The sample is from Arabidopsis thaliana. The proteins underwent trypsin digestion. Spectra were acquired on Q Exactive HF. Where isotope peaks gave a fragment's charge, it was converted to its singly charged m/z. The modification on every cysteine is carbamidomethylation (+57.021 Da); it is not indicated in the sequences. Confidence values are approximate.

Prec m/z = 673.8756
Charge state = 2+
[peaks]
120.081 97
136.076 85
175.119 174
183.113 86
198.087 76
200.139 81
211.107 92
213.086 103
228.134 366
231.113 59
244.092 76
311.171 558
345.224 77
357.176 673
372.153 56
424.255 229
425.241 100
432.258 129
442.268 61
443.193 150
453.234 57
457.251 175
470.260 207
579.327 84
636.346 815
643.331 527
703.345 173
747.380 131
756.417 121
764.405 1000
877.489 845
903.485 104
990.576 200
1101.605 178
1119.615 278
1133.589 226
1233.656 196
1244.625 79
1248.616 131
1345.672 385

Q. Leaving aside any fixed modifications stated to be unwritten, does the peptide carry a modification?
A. Yes, as follows: formylation on T3.

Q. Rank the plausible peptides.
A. INT[+27.9949]LLQGFSGIR
How sure: good, 90%

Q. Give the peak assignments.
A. 764.405 y7, 877.489 y8, 636.346 y6, 357.176 b3, 228.134 b2, 1119.615 y10, 470.260 b4, 990.576 y9, 1233.656 y11, 1101.605 y10-H2O, 175.119 y1, 747.380 y7-NH3, 432.258 y4, 120.081 F immonium, 211.107 b2-NH3, 579.327 y5, 200.139 a2, 345.224 y3, 244.092 int NT[+27.9949], 442.268 a4, 453.234 b4-NH3